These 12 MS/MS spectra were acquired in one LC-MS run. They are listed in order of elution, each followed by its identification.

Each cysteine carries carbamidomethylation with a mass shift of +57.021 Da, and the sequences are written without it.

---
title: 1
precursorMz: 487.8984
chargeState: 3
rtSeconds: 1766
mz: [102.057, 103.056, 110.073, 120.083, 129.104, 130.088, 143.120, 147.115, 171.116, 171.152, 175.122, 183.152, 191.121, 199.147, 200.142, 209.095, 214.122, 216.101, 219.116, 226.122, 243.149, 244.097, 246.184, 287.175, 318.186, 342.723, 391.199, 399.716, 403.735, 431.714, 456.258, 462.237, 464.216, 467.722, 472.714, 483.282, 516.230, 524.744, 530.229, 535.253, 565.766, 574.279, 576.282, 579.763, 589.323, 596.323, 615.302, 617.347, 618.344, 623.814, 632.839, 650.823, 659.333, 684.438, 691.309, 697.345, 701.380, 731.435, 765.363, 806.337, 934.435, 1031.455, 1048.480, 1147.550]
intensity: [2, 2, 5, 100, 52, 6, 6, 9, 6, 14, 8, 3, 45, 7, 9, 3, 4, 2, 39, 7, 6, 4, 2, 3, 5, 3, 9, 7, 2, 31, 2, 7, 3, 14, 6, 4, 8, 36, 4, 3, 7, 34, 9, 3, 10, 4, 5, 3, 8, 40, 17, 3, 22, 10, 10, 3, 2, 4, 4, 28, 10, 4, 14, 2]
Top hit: RCFATECDFKK
Confidence: 0.90
Other contenders: none
Peak annotations:
- 120.083: Imm-F
- 147.115: y1
- 130.088: y1-NH3
- 535.253: b4
- 464.216: b3
- 697.345: y5

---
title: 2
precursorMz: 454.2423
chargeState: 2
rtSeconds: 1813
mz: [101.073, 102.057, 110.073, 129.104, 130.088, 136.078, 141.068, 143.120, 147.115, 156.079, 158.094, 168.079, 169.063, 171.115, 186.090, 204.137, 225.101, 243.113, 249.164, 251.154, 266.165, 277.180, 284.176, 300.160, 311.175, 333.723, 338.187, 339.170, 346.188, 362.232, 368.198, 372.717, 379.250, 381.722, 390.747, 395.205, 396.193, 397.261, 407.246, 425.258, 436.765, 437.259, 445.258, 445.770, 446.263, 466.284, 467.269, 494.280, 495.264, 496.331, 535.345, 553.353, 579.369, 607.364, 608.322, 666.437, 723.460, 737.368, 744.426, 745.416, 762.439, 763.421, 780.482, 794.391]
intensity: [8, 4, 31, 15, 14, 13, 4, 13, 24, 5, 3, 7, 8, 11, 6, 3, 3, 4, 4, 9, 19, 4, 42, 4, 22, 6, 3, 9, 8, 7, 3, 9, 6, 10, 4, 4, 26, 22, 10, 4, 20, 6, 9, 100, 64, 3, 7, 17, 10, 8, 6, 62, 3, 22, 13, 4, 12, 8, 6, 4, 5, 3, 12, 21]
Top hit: LGEYVNGR
Confidence: 0.90
Other contenders: none
Peak annotations:
- 794.391: y7
- 143.120: a2
- 608.322: y5
- 136.078: Imm-Y
- 171.115: b2
- 445.258: y4
- 737.368: y6
- 346.188: y3
- 300.160: b3
- 102.057: Imm-E
- 158.094: y1-NH3

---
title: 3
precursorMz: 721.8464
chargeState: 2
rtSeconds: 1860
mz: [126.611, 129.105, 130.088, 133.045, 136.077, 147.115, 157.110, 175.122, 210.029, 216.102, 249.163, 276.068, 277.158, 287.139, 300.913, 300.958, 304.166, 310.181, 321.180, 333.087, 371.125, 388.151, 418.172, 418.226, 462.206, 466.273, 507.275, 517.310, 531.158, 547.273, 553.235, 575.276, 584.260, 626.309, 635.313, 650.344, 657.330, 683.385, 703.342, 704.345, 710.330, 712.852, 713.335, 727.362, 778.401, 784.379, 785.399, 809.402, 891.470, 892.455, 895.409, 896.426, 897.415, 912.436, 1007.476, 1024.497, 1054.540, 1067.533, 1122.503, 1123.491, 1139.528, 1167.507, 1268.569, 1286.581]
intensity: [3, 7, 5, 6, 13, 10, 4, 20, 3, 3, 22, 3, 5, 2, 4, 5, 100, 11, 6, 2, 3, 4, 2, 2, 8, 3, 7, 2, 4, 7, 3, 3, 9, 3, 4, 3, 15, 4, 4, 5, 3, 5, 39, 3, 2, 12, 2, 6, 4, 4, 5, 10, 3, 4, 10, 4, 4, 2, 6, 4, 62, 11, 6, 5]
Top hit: RFNEYVSQDER
Confidence: 0.85
Other contenders: RNFEYVSQDER, 0.15
Peak annotations (first sequence):
- 304.166: y2
- 1139.528: b9
- 713.335: precursor-NH3++
- 175.122: y1
- 136.077: Imm-Y
- 1007.476: b8-NH3
- 896.426: b7
- 547.273: b4
- 809.402: b6
- 1122.503: b9-NH3
- 1268.569: b10
- 1286.581: y10
- 157.110: y1-H2O
- 1024.497: b8
- 710.330: b5
- 216.102: int(SQ)
- 287.139: y2-NH3
- 418.226: b3

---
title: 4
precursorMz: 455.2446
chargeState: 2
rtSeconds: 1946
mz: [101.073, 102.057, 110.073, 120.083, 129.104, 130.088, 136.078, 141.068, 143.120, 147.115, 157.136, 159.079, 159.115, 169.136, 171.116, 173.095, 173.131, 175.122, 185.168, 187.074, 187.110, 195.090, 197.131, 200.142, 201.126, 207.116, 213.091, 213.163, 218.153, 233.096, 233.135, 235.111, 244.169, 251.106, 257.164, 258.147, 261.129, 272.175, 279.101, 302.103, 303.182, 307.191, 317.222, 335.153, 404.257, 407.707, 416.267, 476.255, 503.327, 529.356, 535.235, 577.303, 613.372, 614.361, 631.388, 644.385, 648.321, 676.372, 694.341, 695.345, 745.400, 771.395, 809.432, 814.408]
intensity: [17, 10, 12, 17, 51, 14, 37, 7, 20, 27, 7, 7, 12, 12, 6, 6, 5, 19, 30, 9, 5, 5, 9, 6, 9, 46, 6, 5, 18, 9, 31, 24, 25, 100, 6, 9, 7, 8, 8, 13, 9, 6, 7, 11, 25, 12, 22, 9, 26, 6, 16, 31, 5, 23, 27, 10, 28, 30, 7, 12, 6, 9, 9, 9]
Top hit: DYQVSVAK
Confidence: 0.99
Other contenders: none
Peak annotations:
- 251.106: a2
- 129.104: y1-H2O
- 136.078: Imm-Y
- 147.115: y1
- 631.388: y6
- 503.327: y5
- 404.257: y4
- 614.361: y6-NH3
- 218.153: y2
- 101.073: Imm-Q
- 130.088: y1-NH3
- 201.126: y2-NH3
- 258.147: int(SVA)
- 279.101: b2
- 317.222: y3
- 307.191: y6-H2O++
- 200.142: y2-H2O
- 613.372: y6-H2O

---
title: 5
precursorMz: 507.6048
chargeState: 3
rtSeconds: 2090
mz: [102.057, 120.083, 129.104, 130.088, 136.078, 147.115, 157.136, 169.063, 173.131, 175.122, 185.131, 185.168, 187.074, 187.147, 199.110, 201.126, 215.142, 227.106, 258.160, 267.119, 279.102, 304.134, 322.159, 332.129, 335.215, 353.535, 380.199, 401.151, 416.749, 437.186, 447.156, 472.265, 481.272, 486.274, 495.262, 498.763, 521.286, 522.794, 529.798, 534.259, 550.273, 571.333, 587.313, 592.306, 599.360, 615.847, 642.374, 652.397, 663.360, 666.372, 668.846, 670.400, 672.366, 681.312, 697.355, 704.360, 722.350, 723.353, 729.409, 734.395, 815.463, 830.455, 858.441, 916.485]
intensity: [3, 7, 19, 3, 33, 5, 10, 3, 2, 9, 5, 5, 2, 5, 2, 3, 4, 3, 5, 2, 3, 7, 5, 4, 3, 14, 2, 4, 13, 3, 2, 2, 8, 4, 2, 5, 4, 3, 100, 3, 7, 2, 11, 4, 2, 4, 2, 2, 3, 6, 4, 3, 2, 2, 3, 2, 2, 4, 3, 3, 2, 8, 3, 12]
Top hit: LSDKQSQAILDM(ox)R
Confidence: 0.90
Other contenders: none
Peak annotations:
- 175.122: y1
- 550.273: y4
- 322.159: y2
- 258.160: y2-CH4SO
- 486.274: b9++
- 663.360: y5
- 437.186: y3
- 858.441: b8
- 201.126: b2
- 734.395: y6
- 670.400: y6-CH4SO
- 599.360: y5-CH4SO
- 173.131: a2
- 704.360: y12++

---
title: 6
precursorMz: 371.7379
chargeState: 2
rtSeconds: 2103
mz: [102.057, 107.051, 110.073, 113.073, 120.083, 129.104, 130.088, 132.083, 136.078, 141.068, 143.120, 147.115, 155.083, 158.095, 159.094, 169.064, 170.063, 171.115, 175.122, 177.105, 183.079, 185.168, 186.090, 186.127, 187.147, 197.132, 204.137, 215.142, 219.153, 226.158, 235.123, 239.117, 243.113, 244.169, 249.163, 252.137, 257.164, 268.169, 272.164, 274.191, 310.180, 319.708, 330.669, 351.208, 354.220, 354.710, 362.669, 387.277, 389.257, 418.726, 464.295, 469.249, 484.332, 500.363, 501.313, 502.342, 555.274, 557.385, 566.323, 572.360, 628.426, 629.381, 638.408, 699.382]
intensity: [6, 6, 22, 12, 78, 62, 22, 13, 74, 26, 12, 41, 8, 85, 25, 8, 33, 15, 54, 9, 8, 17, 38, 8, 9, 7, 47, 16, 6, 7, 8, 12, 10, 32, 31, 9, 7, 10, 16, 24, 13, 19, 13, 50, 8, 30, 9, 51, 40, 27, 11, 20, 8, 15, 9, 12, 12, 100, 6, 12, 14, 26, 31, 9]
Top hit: NAGILVR
Confidence: 0.99
Other contenders: none
Peak annotations:
- 557.385: y5
- 158.095: a2
- 175.122: y1
- 387.277: y3
- 186.090: b2
- 274.191: y2
- 500.363: y4
- 628.426: y6
- 243.113: b3
- 169.064: b2-NH3
- 257.164: y2-NH3

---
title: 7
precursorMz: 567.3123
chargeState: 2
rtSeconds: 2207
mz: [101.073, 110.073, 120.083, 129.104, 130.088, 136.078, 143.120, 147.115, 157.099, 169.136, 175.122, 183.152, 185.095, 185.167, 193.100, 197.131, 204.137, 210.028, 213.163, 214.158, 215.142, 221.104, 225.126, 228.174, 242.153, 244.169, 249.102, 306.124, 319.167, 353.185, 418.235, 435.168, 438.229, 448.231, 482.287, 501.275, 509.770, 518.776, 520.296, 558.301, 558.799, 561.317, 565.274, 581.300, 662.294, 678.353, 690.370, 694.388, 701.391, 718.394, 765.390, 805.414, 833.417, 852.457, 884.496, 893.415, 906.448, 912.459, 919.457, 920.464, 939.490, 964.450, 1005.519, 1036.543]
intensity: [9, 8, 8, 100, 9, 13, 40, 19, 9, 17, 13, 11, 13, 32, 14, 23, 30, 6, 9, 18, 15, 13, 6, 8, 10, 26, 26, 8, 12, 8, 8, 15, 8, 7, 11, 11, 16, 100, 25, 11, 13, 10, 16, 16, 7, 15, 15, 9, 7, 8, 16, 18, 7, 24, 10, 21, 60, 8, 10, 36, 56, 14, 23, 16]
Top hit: KVTDELLCR
Confidence: 0.90
Other contenders: none
Peak annotations:
- 906.448: y7
- 1005.519: y8
- 690.370: y5
- 175.122: y1
- 558.799: precursor-NH3++
- 558.301: precursor-H2O++
- 228.174: b2

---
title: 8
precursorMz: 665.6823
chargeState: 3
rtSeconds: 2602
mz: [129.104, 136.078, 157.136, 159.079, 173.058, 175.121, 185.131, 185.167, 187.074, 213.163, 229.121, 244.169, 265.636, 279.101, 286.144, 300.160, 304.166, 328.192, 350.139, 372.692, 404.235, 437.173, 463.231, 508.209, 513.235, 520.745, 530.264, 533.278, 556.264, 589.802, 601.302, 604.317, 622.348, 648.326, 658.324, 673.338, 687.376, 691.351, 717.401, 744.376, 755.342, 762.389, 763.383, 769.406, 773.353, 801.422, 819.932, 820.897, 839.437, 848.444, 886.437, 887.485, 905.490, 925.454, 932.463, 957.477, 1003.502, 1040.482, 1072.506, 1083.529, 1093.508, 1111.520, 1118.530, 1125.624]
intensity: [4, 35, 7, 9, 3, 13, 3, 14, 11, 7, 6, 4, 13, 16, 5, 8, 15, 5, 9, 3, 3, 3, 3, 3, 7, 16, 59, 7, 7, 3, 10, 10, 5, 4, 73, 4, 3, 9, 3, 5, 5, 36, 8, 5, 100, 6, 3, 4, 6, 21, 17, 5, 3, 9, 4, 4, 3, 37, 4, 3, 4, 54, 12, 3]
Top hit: DAIGTGAFHTHGIIQEATR
Confidence: 0.90
Other contenders: none
Peak annotations:
- 848.444: y16++
- 175.121: y1
- 187.074: b2
- 604.317: y5
- 159.079: a2
- 300.160: b3
- 839.437: y16-H2O++
- 769.406: y14++
- 819.932: y15++
- 1125.624: y10
- 717.401: y6
Likely interfering peptide: KGFAEASAYDAIDGAPEER, charge 3, m/z 666.32; its peaks: y2 304.166, b4 404.235, y4 530.264, b5 533.278, y5 601.302, y6 658.324, b7 691.351, b8 762.389, y7 773.353, y8 886.437, b9 925.454, y9 957.477, b10 1040.482, y10 1072.506, b11 1111.520

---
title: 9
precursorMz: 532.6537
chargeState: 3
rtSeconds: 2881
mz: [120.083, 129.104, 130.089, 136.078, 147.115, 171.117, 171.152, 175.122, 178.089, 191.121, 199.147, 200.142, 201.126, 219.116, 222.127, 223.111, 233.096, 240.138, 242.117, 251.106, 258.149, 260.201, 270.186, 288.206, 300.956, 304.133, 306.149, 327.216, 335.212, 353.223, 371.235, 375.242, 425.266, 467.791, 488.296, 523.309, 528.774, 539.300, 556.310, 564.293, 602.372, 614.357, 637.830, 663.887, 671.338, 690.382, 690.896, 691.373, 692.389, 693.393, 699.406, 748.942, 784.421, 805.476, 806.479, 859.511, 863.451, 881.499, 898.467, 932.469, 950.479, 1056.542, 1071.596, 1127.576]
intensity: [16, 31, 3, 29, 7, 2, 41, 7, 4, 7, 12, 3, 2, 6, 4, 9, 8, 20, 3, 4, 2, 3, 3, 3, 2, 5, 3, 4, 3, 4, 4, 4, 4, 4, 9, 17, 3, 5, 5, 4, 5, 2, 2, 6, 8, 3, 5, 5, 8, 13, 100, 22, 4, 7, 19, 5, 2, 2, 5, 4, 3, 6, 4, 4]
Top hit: VVAVRPDGSLNISLR
Confidence: 0.99
Other contenders: none
Peak annotations:
- 699.406: y13++
- 171.152: a2
- 748.942: y14++
- 240.138: int(GSL-H2O)
- 199.147: b2
- 175.122: y1
- 663.887: y12++
- 859.511: y8
- 690.896: y13-NH3++
- 602.372: y5
- 375.242: y3
- 1071.596: y10
- 327.216: int(AVR)
- 288.206: y2
- 270.186: b3
- 881.499: b9
- 258.149: int(GSL)
- 171.117: int(VA)
- 201.126: int(SL)
- 614.357: y11++

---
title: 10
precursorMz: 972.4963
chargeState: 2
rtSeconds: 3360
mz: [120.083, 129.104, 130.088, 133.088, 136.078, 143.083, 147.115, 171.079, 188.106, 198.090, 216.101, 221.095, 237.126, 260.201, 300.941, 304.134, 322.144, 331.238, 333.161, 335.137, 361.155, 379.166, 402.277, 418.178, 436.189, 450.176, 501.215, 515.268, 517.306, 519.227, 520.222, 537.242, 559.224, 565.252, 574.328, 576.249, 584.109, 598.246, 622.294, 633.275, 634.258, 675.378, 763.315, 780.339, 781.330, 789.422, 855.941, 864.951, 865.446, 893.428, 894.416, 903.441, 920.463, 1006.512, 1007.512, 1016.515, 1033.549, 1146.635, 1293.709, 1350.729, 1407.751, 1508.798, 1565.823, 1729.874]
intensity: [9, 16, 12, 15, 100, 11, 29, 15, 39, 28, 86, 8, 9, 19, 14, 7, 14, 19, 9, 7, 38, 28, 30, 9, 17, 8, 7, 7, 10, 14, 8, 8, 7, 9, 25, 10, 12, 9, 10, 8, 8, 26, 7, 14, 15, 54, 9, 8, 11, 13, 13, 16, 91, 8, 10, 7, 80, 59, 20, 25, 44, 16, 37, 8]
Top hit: NTYGTGGFLLMNTGDAAIK
Confidence: 0.99
Other contenders: none
Peak annotations:
- 136.078: Imm-Y
- 920.463: y9
- 216.101: b2
- 1033.549: y10
- 1146.635: y11
- 789.422: y8
- 1407.751: y14
- 188.106: a2
- 361.155: b3-H2O
- 1565.823: y16
- 402.277: y4
- 147.115: y1
- 379.166: b3
- 198.090: b2-H2O
- 675.378: y7
- 1350.729: y13
- 574.328: y6
- 1293.709: y12
- 260.201: y2
- 331.238: y3
- 436.189: b4
- 903.441: y9-NH3
- 1508.798: y15
- 129.104: y1-H2O
- 781.330: b8-NH3
- 780.339: b8-H2O
- 322.144: int(TYG)
- 519.227: b5-H2O
- 894.416: b9-NH3
- 893.428: b9-H2O
- 130.088: y1-NH3
- 143.083: int(AA)
- 865.446: y17++ iso1
- 517.306: y5
- 576.249: b6-H2O
- 120.083: Imm-F
- 855.941: y17-H2O++
- 418.178: b4-H2O
- 633.275: b7-H2O
- 864.951: y17++
- 1006.512: b10-H2O
- 634.258: b7-NH3
- 221.095: int(YG)
- 537.242: b5
- 304.134: int(TYG-H2O)
- 1016.515: y10-NH3

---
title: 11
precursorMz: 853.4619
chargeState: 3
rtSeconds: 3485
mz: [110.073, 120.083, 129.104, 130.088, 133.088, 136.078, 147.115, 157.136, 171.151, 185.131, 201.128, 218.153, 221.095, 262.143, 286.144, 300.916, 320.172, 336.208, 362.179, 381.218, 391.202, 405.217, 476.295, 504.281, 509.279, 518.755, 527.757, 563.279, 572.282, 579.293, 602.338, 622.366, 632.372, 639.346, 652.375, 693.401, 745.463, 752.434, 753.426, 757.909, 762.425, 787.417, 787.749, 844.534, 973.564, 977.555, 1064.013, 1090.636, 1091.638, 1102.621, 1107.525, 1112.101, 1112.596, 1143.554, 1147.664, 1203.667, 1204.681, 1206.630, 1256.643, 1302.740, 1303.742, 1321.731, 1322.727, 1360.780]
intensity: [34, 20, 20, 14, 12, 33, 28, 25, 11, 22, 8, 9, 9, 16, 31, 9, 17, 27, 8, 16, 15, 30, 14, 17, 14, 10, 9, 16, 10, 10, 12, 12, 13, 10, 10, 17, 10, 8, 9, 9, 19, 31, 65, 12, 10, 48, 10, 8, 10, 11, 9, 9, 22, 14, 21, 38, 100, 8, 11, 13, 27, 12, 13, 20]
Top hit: VVHGGETFASSALVTEEVLKEIDK
Confidence: 0.90
Other contenders: none
Peak annotations:
- 787.749: y22+++ iso1
- 1203.667: y10
- 110.073: Imm-H
- 787.417: y22+++
- 147.115: y1
- 336.208: b3
- 1112.596: y21++ iso1
- 120.083: Imm-F
- 129.104: y1-H2O
- 504.281: y4
- 563.279: b12-H2O++
- 262.143: y2
- 130.088: y1-NH3
- 1143.554: b12
- 632.372: y5
- 1302.740: y11
- 844.534: y7
- 602.338: y10++
- 1256.643: b13
- 1102.621: y9
- 171.151: a2
- 579.293: b6
- 973.564: y8
- 572.282: b12++
- 745.463: y6
- 527.757: b11-H2O++
- 1112.101: y21++
- 1206.630: b23++

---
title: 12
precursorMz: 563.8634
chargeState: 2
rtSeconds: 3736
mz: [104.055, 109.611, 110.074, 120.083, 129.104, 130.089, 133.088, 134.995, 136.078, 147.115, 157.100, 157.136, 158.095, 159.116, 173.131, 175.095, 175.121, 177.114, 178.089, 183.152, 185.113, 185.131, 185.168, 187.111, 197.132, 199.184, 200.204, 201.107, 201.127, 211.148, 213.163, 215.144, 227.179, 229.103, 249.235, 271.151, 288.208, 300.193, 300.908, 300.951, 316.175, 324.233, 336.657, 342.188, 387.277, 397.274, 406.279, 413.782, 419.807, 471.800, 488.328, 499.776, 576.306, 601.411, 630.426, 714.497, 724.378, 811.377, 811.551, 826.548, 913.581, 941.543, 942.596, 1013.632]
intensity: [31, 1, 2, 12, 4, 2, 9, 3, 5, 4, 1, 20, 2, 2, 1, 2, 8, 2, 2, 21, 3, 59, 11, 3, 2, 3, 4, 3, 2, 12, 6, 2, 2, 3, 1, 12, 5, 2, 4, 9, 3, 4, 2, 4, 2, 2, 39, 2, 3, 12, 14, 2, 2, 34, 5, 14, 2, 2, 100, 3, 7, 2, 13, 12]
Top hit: IAMPILTVLR
Confidence: 0.99
Other contenders: none
Peak annotations:
- 811.551: y7
- 185.131: b2
- 406.279: y7++
- 601.411: y5
- 104.055: Imm-M
- 183.152: int(PI-CO)
- 157.136: a2
- 714.497: y6
- 488.328: y4
- 942.596: y8
- 211.148: int(PI)
- 1013.632: y9
- 471.800: y8++
- 185.168: int(VL-CO)
- 175.121: y1
- 213.163: int(VL)
- 288.208: y2
- 324.233: int(PIL)
- 342.188: int(MPI)
- 229.103: int(MP)
- 316.175: b3
- 199.184: int(IL-CO)
- 201.107: int(MP-CO)
- 201.127: int(TV)
- 387.277: y3
- 158.095: y1-NH3
- 397.274: y7-H2O++
- 197.132: int(LT-H2O)
- 215.144: int(LT)
- 227.179: int(IL)
- 173.131: int(TV-CO)

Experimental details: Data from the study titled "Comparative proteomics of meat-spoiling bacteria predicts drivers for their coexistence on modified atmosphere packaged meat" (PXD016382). Recorded for this sample: material: bacterial cells; medium: meat simulation medium; time: exponential growth phase. Cleavage enzyme: trypsin. Data were collected with HCD fragmentation on Q Exactive HF-X.